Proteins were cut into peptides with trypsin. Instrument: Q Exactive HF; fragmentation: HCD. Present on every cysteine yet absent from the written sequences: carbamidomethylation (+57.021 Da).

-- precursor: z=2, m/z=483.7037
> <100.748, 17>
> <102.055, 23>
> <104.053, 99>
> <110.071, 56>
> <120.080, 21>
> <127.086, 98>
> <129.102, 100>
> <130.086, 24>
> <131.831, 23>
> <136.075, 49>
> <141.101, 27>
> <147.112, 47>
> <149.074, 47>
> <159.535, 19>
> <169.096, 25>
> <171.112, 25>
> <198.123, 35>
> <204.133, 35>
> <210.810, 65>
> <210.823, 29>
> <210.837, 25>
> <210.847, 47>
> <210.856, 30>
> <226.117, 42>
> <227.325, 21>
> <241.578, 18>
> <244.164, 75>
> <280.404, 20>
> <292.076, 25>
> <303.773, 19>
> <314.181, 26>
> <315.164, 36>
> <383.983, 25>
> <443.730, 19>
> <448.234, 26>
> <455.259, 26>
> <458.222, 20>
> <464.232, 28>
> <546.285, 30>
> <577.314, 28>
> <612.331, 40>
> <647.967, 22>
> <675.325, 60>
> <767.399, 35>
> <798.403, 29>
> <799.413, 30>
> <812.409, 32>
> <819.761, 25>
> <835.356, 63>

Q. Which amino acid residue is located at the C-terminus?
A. The residue is lysine (K).

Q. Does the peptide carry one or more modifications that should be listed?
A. No reportable modification.

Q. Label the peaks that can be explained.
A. y1-H2O (129.10), imm M (104.05), y7 (835.36), y6 (675.33), y1 (147.11), y3-NH3 (315.16), y2 (204.13), y5 (546.29), y3-H2O (314.18), b2 (292.08), y1-NH3 (130.09), imm E (102.06)

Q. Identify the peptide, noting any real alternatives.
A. MCEDVQGK
Confidence: high

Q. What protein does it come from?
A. Small ribosomal subunit protein eS1 (LOC116287354, A0A6P8H362, Actinia tenebrosa), residues 86 to 93.